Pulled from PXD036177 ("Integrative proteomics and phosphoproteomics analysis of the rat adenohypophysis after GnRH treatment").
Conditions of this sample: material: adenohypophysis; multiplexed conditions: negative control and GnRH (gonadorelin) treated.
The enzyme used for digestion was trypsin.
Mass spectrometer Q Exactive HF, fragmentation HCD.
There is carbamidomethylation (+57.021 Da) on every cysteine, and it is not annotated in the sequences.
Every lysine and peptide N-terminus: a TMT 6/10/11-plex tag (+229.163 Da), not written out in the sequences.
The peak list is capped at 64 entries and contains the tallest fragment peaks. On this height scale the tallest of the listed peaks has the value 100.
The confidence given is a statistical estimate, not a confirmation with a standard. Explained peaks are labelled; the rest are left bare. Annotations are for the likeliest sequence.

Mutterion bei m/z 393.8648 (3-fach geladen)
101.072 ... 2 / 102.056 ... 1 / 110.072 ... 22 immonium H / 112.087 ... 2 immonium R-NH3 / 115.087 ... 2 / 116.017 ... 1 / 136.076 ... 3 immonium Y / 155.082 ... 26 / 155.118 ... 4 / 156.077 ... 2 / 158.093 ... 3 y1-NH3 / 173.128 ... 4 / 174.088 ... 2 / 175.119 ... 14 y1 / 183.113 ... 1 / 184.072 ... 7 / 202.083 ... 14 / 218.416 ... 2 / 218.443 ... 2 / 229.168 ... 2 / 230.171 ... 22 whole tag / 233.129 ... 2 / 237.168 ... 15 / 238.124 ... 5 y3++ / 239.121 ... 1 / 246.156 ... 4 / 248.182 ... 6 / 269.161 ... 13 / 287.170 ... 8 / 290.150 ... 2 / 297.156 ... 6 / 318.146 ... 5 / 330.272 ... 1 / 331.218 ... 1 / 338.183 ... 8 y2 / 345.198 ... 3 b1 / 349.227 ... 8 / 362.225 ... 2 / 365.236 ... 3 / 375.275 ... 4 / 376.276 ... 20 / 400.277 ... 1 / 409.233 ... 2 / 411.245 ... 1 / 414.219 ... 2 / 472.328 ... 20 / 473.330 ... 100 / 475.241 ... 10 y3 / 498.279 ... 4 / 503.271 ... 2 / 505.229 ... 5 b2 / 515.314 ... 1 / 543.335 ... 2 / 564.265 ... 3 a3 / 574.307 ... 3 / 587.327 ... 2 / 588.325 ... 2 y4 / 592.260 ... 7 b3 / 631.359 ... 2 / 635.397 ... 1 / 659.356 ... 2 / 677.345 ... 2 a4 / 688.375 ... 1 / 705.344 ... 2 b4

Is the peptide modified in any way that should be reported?
Nope.

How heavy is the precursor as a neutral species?
In daltons, 1178.573, from (m/z − 1.00728) × 3.

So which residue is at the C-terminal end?
Arginine, written R.

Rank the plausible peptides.
DCSLHYR
Probability: 99%

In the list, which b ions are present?
b1, b2, b3 and b4.

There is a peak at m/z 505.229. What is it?
The ion b2 accounts for m/z 505.229: the first 2 residues (DC), charge 1+.

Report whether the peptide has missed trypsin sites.
It has none.